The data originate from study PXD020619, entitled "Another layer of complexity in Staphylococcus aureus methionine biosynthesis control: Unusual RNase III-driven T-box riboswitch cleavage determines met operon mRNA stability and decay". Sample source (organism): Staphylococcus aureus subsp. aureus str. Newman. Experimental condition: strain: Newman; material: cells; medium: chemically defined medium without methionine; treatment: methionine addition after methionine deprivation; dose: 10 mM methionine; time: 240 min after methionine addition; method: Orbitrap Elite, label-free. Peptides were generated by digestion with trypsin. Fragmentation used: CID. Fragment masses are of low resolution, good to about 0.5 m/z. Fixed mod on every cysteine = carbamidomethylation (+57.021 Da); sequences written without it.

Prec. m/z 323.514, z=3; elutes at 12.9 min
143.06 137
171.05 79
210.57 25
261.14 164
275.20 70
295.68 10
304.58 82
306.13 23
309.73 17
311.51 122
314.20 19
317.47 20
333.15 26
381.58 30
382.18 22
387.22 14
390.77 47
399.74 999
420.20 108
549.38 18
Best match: GLGHAISSAR
ID confidence: probable, 90%
Lower-ranked matches: none close
Backbone bonds with an ion: 4 of 9
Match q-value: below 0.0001
Taxon: Staphylococcus aureus
Neutral mass: 967.520 Da
Order not fixed by the main ion series: G3-I6, S8-R10
Peak assignments:
ion	m/z
y3	333.15
y4	420.20
y4++	210.57
y8++	399.74
y9+++	304.58
b2	171.05
b6	549.38
b6++	275.20
y8-H2O++	390.77
a2	143.06
y8-H2O+++ or y8-NH3+++	261.14